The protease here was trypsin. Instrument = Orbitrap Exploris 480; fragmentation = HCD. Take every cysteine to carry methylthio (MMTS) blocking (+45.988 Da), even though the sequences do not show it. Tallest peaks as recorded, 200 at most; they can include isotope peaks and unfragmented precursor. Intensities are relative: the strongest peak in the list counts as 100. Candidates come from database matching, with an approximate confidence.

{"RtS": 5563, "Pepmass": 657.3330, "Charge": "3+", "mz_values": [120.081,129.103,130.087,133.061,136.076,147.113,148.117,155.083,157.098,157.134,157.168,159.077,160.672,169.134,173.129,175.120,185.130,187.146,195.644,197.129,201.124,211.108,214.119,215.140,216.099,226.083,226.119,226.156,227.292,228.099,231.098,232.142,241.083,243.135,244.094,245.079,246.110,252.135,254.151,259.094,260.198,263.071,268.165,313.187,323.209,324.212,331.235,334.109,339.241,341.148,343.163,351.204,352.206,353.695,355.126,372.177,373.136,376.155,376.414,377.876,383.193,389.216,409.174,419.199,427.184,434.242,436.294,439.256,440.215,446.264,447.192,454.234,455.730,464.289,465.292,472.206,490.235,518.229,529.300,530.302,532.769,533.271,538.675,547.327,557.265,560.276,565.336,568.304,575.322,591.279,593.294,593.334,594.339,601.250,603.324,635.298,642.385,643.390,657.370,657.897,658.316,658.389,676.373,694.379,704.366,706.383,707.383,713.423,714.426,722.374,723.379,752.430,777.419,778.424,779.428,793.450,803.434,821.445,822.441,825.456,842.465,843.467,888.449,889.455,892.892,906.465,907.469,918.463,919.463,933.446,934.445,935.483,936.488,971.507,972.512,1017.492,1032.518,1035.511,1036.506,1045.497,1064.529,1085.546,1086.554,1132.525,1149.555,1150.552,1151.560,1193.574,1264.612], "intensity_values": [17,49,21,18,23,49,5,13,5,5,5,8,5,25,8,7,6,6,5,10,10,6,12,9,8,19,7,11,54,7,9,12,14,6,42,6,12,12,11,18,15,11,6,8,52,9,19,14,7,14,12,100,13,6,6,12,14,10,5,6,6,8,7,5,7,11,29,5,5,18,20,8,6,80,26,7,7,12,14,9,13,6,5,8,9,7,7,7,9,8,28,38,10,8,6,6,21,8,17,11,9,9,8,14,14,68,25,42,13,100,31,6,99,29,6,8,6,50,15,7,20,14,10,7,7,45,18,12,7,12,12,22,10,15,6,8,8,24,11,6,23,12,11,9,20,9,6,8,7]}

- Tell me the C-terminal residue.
  K (lysine).

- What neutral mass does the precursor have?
  1968.977 Da [(m/z − 1.00728) × 3].

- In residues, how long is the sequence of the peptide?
  Residue count: 18.

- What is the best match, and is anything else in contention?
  {"PGPVIEEVNEEALM(+15.99)DAIK": 0.99}

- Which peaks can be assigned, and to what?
  b_7	722.37
b_4	351.20
y_7	777.42
b_5	464.29
y_6	706.38
a_4	323.21
b_8	821.45
y_1-H2O	129.10
y_1	147.11
y_8	906.47
internal NE	244.09
y_7-CH4SO	713.42
b_6	593.33
b_7 13C	723.38
a_5	436.29
y_7 13C	778.42
y_5	593.29
b_5 13C	465.29
y_6 13C	707.38
internal PV-CO	169.13
y_9	1035.51
b_10	1064.53
b_9	935.48
y_1-NH3	130.09
y_6-CH4SO	642.39
internal ALM(+15.99)D	447.19
y_8-CH4SO	842.47
y_10	1149.56
internal NE-H2O	226.08
y_3	331.24
internal EE	259.09
y_4	446.26
y_8 13C	907.47
y_9-CH4SO	971.51
b_8 13C	822.44
y_2	260.20
a_7	694.38
internal M(+15.99)DA	334.11
internal EE-H2O	241.08
b_7-H2O	704.37
internal NEE	373.14
y_5-CH4SO	529.30
y_8-CH4SO 13C	843.47
b_2	155.08
y_7-CH4SO 13C	714.43
b_4 13C	352.21
internal EVN	343.16
y_10-CH4SO	1085.55
internal VN	214.12
b_3	252.14
internal IEE	372.18
b_9-NH3	918.46
y_10-CH4SO 13C	1086.55
internal M(+15.99)D	263.07
internal GPV	254.15
y_9 13C	1036.51
b_6 13C	594.34
y_8-H2O	888.45
b_9 13C	936.49
internal PV	197.13
internal LM(+15.99)D	376.16
y_5-CH4SO 13C	530.30
y_10-NH3	1132.53
a_4 13C	324.21
internal IE-CO	215.14
internal EE-CO	231.10
b_6-H2O	575.32
y_10 13C	1150.55
internal NE-CO	216.10
b_11	1193.57
y_9-H2O	1017.49
y_6-CH4SO 13C	643.39
y_7++	389.22
a_8	793.45
internal PVIEE	568.30
b_12	1264.61
a_6	565.34
b_9-NH3 13C	919.46
internal EEVN	472.21
y_8-H2O 13C	889.46
internal NEE-H2O	355.13
b_8-H2O	803.43
y_9-CH4SO 13C	972.51
internal IE	243.14
y_10 13C2	1151.56
internal AL	185.13
y_6++	353.70
y_7 13C2	779.43
internal AL-CO	157.13
internal PVIE	439.26
y_1 13C	148.12